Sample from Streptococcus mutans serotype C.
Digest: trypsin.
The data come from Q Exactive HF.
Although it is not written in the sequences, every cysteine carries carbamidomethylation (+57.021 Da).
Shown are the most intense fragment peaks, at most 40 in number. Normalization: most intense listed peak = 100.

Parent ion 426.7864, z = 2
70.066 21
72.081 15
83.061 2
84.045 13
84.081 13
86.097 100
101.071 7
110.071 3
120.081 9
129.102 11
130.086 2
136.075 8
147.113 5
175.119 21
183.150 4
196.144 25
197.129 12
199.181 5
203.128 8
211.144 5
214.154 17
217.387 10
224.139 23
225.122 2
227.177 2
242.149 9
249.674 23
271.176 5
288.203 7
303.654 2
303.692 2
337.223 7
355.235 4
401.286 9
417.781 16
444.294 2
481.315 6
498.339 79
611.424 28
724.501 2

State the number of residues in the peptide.
7 residues.

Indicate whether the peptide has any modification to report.
No, nothing to report.

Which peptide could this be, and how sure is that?
QLLPILR
P(correct): 99%

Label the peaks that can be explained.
[(70.066, "immonium P"), (84.045, "immonium Q-NH3"), (86.097, "immonium L/I"), (101.071, "a1"), (175.119, "y1"), (183.150, "internal LP-CO"), (199.181, "internal LL-CO"), (211.144, "internal LP"), (214.154, "a2"), (224.139, "b2-H2O"), (225.122, "b2-NH3"), (227.177, "internal LL"), (242.149, "b2"), (249.674, "y4^2"), (271.176, "y2-NH3"), (288.203, "y2"), (337.223, "b3-H2O"), (355.235, "b3"), (401.286, "y3"), (417.781, "prec-H2O^2"), (481.315, "y4-NH3"), (498.339, "y4"), (611.424, "y5"), (724.501, "y6")]

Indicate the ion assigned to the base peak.
m/z: 86.097 | Ion: immonium L/I | Description: the immonium ion of leucine or isoleucine

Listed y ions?
y1, y2, y3, y4, y5 and y6.